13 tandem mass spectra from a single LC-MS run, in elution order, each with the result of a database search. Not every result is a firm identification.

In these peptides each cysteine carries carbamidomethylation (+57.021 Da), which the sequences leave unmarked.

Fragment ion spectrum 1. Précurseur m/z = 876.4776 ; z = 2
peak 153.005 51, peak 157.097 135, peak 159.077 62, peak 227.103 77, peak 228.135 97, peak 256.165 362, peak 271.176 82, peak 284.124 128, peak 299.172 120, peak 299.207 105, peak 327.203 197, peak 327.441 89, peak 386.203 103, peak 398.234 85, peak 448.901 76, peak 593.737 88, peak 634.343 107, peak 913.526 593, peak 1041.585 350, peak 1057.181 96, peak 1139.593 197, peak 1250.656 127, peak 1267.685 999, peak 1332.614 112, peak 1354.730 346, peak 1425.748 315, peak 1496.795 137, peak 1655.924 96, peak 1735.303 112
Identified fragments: y8 913.53; y10 1041.59; y12 1267.69; y12^2+ 634.34; y13 1354.73; y14 1425.75; y15 1496.80; b2 157.10; b3 256.17; b4 327.20; b5 398.23; y12-17 1250.66; a4 299.21; int. AS 159.08; int. PE 227.10; int. PEG 284.12
Top candidate: GVVAASPEGAPVSRPMVK
Probability correct: 90%
Explained intensity: 76%; Peptide ends: one end was not made by the enzyme

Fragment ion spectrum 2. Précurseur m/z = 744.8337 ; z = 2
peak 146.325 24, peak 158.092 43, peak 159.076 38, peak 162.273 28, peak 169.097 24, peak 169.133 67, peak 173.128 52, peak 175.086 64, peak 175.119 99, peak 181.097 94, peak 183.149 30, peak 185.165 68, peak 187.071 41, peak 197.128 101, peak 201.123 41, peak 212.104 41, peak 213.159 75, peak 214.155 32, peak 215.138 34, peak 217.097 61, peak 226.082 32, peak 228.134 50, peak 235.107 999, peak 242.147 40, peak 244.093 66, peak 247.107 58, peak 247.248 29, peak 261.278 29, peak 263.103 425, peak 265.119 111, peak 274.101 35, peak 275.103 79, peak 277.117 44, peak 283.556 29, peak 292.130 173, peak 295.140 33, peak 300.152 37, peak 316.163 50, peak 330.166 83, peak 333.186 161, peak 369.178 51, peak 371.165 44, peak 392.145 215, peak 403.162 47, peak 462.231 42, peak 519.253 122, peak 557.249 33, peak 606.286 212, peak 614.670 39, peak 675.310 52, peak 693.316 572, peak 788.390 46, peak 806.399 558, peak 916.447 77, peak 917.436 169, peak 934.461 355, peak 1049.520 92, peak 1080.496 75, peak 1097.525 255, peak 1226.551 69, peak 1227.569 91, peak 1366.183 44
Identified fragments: y1 175.12; y3 333.19; y4 462.23; y5 519.25; y6 606.29; y7 693.32; y8 806.40; y9 934.46; y10 1097.53; b2 263.10; b3 392.15; y1-17 158.09; y3-17 316.16; y7-18 675.31; y8-18 788.39; y9-18 916.45; y9-17 917.44; y10-17 1080.50; a2 235.11; int. GT 159.08; int. LS-28 173.13; int. GE 187.07; int. LS 201.12; int. GEG-18 226.08; int. GEG 244.09; int. SGE 274.10; int. FE 277.12; int. YQ 292.13
Top candidate: DFEYQLSSGEGTR
Probability correct: 99%
Explained intensity: 73%; Peptide ends: one end was not made by the enzyme

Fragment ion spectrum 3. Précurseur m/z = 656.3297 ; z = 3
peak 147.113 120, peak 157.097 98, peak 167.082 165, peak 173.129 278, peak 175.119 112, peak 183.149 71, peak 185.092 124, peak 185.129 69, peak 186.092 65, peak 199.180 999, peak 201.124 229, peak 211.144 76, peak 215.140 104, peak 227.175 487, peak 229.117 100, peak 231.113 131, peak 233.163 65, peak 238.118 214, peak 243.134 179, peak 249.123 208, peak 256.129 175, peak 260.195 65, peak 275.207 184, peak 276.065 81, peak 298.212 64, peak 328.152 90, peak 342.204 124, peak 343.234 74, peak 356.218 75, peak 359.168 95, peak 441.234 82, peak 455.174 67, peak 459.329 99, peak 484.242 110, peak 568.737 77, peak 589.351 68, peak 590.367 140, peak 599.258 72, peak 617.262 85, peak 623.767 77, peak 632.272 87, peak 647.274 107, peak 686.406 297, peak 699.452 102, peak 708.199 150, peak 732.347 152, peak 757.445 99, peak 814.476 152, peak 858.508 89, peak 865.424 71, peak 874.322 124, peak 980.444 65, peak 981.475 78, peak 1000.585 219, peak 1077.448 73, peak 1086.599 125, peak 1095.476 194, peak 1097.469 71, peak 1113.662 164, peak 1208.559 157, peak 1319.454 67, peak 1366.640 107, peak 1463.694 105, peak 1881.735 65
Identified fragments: y1 147.11; y2 275.21; y4 459.33; y5 590.37; y7 865.42; y8 980.44; y9 1095.48; y10 1208.56; y12 1366.64; y13 1463.69; y13^2+ 732.35; b2 227.18; b3 356.22; a2 199.18; int. PSA-18 238.12; int. PSA 256.13; int. PSALD 484.24
Top candidate: LLEFPSALDDCDMAIKK via the M+1 peak
Probability correct: 99%
Explained intensity: 40%

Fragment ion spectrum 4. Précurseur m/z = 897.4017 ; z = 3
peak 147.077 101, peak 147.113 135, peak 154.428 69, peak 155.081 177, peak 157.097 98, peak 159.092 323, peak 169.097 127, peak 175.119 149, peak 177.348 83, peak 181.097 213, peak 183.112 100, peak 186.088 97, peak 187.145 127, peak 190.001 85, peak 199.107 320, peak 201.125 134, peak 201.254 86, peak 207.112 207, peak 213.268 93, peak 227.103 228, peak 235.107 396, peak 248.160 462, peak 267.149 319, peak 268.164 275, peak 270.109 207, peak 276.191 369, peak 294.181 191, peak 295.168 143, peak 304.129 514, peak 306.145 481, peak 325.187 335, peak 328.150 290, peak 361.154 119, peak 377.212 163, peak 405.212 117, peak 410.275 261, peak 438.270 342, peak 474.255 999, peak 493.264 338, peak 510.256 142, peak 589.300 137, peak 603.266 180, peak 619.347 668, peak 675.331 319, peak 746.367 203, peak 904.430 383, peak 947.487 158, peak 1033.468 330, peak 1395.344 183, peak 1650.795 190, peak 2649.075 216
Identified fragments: y1 147.11; y2 248.16; y4 474.26; y6 675.33; y7 746.37; y9 904.43; b3-18 304.13; a2 147.08; int. PET 328.15; imm(W) 159.09
Top candidate: SSFFGWFRPAEEN(+0.98)TEGTASNPETK
Probability correct: 85%
Explained intensity: 30%

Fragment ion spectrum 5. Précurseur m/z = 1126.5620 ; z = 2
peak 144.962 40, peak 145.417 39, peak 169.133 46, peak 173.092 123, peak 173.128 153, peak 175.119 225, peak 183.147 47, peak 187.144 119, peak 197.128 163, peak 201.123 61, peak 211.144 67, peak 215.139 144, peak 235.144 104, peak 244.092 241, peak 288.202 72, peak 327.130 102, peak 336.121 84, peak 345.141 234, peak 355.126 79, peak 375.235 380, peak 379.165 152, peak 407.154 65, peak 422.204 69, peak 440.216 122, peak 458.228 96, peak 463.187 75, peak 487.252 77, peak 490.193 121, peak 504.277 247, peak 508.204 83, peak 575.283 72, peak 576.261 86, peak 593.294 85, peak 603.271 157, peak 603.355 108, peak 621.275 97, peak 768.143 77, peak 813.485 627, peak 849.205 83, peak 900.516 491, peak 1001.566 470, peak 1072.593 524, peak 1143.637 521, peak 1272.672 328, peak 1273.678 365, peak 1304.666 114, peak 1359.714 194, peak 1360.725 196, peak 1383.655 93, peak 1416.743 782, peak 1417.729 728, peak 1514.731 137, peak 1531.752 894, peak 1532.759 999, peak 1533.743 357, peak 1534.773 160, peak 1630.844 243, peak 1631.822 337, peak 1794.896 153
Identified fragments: y1 175.12; y2 288.20; y3 375.24; y4 504.28; y5 603.36; y7 813.49; y8 900.52; y9 1001.57; y10 1072.59; y11 1143.64; y12 1272.67; y13 1359.71; y14 1416.74; y15 1531.75; y16 1630.84; b2 215.14; b5 458.23; y4-17 487.25; y15-17 1514.73; b2-18 197.13; b5-18 440.22; b6-18 603.27; a2 187.14; int. TA 173.09; int. SL-28 173.13; int. PL-28 183.15; int. SL 201.12; int. PL 211.14; int. AGD 244.09; int. GDY 336.12; int. TAGD 345.14; int. AGDY 407.15; y12 isotope 1273.68; y13 isotope 1360.73; y15 isotope 1532.76
Top candidate: LTAGDYVDGSEAATSPLVESLR via the M+1 peak
Probability correct: 99%
Explained intensity: 74%

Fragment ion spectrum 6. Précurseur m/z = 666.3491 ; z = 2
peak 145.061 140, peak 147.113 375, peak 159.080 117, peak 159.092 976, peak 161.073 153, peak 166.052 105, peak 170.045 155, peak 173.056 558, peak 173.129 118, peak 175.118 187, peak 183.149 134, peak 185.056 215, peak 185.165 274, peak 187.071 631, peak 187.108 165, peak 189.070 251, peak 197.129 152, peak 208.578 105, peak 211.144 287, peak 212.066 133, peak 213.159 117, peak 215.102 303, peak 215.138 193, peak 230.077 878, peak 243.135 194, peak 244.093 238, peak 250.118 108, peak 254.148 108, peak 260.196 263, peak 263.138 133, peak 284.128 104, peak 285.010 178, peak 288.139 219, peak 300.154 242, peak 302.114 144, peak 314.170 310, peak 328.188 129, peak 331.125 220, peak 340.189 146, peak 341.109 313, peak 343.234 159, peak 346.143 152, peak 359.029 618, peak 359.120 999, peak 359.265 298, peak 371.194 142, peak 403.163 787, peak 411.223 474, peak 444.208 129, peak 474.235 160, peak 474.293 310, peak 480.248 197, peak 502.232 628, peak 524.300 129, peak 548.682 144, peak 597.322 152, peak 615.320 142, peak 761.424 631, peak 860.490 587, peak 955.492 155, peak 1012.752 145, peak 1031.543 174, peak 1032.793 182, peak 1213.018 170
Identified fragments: y1 147.11; y2 260.20; y3 359.27; y4 474.29; y7 761.42; y8 860.49; b2 173.06; b3 230.08; b4 359.12; b3-18 212.07; b4-18 341.11; a2 145.06; a4 331.13; int. GGE 244.09; int. VGM 288.14; int. GEI 300.15; int. VDV 314.17; int. DVL 328.19; int. MVD 346.14; int. GMVD 403.16
Top candidate: DGGEIVGMVDVLK
Probability correct: 99%
Explained intensity: 45%; Peptide ends: one end was not made by the enzyme

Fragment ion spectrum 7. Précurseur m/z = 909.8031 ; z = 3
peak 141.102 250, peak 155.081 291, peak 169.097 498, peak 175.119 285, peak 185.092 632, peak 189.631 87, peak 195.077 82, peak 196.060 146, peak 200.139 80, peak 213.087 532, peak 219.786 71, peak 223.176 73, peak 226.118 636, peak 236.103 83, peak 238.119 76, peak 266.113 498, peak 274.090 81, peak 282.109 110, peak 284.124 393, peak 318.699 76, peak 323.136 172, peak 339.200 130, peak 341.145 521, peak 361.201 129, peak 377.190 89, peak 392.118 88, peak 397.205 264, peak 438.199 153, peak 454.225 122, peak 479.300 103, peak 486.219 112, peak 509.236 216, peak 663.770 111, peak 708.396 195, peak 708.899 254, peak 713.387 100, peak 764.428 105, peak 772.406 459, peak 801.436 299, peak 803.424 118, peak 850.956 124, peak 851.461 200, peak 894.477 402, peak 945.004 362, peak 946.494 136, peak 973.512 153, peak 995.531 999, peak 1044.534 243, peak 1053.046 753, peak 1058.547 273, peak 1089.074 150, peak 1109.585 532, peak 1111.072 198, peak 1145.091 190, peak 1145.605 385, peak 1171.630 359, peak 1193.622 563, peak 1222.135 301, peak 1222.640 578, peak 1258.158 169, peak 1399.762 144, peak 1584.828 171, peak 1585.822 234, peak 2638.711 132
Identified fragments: y1 175.12; y2 361.20; y6 772.41; y11^2+ 708.40; y13^2+ 801.44; y14^2+ 850.96; y15^2+ 894.48; y16^2+ 945.00; y17^2+ 995.53; y18^2+ 1053.05; y19^2+ 1109.59; y20^2+ 1145.09; y21^2+ 1193.62; y22^2+ 1222.14; b2 213.09; b3 284.12; b4 341.15; b5 438.20; b6 509.24; y8-17 1058.55; y9-17 1171.63; y13-17 1584.83; y18-17^2+ 1044.53; b2-18 195.08; b3-18 266.11; b4-18 323.14; a2 185.09; int. PA-28 141.10; int. GP 155.08; int. PA 169.10; int. PAG 226.12; int. GPAL 339.20; int. PALD 397.21; y11^2+ isotope 708.90; y14^2+ isotope 851.46; y22^2+ isotope 1222.64; y13-17 isotope 1585.82
Top candidate: DPAGPALDTTSVGENIIFRPSINWR via the M+1 peak
Probability correct: 99%
Explained intensity: 80%

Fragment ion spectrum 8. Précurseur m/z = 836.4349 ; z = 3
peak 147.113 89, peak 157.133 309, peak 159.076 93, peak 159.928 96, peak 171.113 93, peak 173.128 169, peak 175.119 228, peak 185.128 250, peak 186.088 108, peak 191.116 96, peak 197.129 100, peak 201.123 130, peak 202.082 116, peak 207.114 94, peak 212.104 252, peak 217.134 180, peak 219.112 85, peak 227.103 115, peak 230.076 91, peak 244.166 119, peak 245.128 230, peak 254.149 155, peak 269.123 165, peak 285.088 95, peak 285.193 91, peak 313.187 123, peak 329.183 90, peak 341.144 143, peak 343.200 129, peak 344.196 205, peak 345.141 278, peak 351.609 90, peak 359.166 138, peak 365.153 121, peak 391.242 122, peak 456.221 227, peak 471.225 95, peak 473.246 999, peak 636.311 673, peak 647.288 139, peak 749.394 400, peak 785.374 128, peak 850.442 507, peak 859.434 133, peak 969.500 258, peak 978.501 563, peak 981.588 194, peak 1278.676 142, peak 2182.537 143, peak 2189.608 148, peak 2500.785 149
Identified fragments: y1 175.12; y4 473.25; y5 636.31; y6 749.39; y7 850.44; y8 978.50; b2 185.13; b11 969.50; y2-17 245.13; y3-17 359.17; y4-17 456.22; a2 157.13; int. SA 159.08; int. IG 171.11; int. GQ 186.09; int. SN 202.08; int. PN 212.10; int. VQT 329.18; int. QTL 343.20
Top candidate: AIIGAGQSAAEIFSNVQTLYPNSR
Probability correct: 90%
Explained intensity: 57%; Peptide ends: one end was not made by the enzyme

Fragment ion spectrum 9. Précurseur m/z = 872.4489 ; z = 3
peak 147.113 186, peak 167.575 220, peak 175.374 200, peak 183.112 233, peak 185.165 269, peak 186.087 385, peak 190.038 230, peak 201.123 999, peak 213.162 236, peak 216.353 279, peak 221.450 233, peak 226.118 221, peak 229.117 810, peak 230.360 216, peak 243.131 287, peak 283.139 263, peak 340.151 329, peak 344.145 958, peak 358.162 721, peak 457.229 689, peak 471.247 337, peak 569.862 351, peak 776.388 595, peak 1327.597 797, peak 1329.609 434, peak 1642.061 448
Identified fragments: y7 776.39; b2 229.12; b3 344.15; b4 457.23; a2 201.12
Top candidate: DLDLLVANSVTFNGELHEVTNSAR via the M+1 peak
Probability correct: 55%

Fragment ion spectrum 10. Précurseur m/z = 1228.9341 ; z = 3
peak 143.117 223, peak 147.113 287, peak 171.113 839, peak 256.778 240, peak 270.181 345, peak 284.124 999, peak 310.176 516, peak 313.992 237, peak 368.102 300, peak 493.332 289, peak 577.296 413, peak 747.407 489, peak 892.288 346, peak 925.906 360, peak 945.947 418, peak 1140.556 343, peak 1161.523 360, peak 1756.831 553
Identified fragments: y1 147.11; y2 310.18; y9 1140.56; y15 1756.83; b2 171.11; b3 270.18; b7 747.41; a2 143.12; int. PAD 284.12
Top candidate: VAVAYKDPQTGQELDYFPADLGYLETCEVVYK via the M+3 peak
Probability correct: 60%

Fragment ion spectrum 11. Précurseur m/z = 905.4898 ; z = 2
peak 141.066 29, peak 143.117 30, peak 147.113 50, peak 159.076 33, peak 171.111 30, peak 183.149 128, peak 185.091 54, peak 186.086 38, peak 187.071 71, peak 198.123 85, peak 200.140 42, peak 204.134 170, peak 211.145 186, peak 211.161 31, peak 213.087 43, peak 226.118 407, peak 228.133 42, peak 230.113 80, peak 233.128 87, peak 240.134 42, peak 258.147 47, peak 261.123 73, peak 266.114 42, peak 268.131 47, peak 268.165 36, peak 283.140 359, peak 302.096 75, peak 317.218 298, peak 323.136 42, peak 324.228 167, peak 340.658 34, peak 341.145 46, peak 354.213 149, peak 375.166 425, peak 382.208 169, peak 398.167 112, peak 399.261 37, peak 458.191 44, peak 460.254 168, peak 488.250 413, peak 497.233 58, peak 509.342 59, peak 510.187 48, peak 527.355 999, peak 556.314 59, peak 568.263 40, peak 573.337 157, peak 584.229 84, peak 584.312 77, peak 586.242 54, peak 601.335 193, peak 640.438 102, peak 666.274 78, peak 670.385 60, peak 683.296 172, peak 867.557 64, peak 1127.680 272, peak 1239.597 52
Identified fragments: y1 147.11; y2 204.13; y3 317.22; y5 527.36; y6 640.44; y8 867.56; y10 1127.68; b2 187.07; b3 302.10; b6 584.23; b7 683.30; b5-17 510.19; b7-17 666.27; a2 159.08; int. PQG 283.14; int. LLP 324.23; int. DPQ 341.15; int. PYN 375.17; int. PQGV 382.21; int. DPQG 398.17; int. PYNL 488.25; int. PYNLL 601.34
Top candidate: GEDPQGVPYNLLPLLGK
Probability correct: 99%
Explained intensity: 62%; Peptide ends: one end was not made by the enzyme

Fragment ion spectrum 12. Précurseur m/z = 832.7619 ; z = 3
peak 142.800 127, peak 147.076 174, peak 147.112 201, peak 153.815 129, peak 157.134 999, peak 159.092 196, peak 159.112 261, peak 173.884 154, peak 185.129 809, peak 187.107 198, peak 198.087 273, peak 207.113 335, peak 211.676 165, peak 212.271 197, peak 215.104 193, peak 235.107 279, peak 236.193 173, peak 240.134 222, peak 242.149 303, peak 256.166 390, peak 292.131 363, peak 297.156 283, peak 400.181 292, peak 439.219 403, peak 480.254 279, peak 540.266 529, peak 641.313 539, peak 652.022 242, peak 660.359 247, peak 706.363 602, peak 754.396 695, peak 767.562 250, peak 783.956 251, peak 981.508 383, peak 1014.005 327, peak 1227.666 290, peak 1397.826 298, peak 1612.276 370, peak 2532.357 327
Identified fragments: y1 147.11; y3 439.22; y4 540.27; y5 641.31; y6 754.40; b2 185.13; b3 256.17; a2 157.13; int. AY-28 207.11; int. AY 235.11; int. QL 242.15; int. YQ 292.13; int. LDGN 400.18
Top candidate: AIAYQLDGNLQQAENILTTYEK
Probability correct: 90%
Explained intensity: 48%; Peptide ends: one end was not made by the enzyme

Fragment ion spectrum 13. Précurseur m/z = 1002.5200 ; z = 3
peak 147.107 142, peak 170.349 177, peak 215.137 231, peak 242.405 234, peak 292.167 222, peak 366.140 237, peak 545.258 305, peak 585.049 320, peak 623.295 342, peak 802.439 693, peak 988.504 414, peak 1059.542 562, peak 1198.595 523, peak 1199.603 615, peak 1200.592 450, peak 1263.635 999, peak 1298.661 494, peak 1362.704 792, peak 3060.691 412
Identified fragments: y7 802.44; y9 988.50; y10 1059.54; y12 1263.64; y13 1362.70
Top candidate: IGGTTADQSDANIVLSVVGFAADGEALKER via the M+1 peak
Probability correct: 55%

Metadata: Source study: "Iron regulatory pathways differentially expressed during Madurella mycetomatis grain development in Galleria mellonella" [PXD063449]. The sample comes from Madurella mycetomatis. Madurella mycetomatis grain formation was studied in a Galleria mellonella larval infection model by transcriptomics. Sample conditions: strain: MM55; material: mycelia; treatment: iron limitation; time: 7 days; medium: iron-deplete yeast nitrogen base with glucose and glutamine, pH 6.5; extract: SDS lysate, FASP tryptic digest. Digestion of the proteins employed trypsin. Spectra were acquired by HCD fragmentation; the instrument was Q Exactive.